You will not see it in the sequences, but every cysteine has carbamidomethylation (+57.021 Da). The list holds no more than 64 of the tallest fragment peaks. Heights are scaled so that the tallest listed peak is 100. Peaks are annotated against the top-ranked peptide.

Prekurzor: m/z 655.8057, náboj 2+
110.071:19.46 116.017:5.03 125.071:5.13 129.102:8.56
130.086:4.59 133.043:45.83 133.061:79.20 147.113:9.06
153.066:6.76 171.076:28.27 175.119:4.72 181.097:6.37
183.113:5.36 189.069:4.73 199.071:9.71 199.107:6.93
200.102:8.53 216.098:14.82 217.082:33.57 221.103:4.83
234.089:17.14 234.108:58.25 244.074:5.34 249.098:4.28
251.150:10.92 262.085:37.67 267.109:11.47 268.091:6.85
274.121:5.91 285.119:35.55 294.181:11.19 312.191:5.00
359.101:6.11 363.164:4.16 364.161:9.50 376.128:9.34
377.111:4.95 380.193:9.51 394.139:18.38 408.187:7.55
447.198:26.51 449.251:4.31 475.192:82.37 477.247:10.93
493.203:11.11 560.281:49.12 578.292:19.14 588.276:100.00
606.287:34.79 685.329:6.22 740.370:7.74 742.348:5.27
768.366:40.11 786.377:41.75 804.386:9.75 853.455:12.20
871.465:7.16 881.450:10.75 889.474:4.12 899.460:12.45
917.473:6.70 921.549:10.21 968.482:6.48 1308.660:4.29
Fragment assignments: y1 at 133.061; y2 at 234.108; y3 at 394.139; b4 at 493.203; b5 at 606.287; b7 at 804.386; b8 at 917.473; y2-H2O at 216.098; y2-NH3 at 217.082; y3-H2O at 376.128; y3-NH3 at 377.111; b4-H2O at 475.192; b5-H2O at 588.276; b6-H2O at 685.329; b7-H2O at 786.377; b8-H2O at 899.460; a2 at 199.107; a5 at 578.292; a8 at 889.474; internal-CT-CO at 234.089; internal-CT-H2O at 244.074; internal-EH-H2O at 249.098; internal-HL at 251.150; internal-CT at 262.085; internal-EH at 267.109; internal-IC at 274.121; internal-LPT-H2O at 294.181; internal-LPT at 312.191; internal-PEH at 364.161; internal-EHL at 380.193; internal-HLPT at 449.251; internal-PEHL at 477.247; Imm-H at 110.071; Imm-C(cam) at 133.043
Rank 1: EPEHLPTICTN
Match confidence: 0.99
Modified residues: only the fixed ones | Calculated mass: 1309.5973 Da | Matched intensity: 68% | Bonds covered: 6 of 10 | Observed mass: 1309.597 Da

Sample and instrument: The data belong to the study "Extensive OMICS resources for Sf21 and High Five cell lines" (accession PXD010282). The study covers Spodoptera frugiperda and Trichoplusia ni. Proteins were cut into peptides with trypsin. Multiply charged fragments may be listed at their singly charged m/z, since the data were charge-deconvoluted.